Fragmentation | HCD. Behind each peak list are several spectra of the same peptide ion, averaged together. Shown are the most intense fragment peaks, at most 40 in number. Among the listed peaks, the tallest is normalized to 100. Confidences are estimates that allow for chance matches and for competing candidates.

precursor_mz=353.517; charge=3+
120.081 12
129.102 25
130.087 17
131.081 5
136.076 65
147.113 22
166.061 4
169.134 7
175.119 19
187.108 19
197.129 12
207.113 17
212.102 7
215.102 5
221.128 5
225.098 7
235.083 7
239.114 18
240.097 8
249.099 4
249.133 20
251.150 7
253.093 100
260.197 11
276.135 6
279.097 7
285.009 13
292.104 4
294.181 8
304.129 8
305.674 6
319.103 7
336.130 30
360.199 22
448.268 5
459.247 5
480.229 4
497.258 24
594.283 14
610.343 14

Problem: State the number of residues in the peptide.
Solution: Residues: 9.

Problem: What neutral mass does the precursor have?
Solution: (m/z − 1.00728) × 3 = 1057.529 Da.

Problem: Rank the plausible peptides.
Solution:
* AYDVLHGQR (prob. 99%)

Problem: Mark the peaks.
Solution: 136.076 [immonium Y], 497.258 [y4], 360.199 [y3], 249.133 [y4²⁺], 175.119 [y1], 207.113 [a2], 610.343 [y5], 305.674 [y5²⁺], 480.229 [y4-NH3]

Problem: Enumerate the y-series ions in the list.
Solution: y1, y3, y4 and y5.

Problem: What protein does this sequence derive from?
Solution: Periplasmic beta-glucosidase (bglX, P33363), residues 109 to 117.

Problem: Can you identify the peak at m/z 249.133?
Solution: You are looking at y4²⁺ at m/z 249.133, which corresponds to the last 4 residues (HGQR), charge 2+.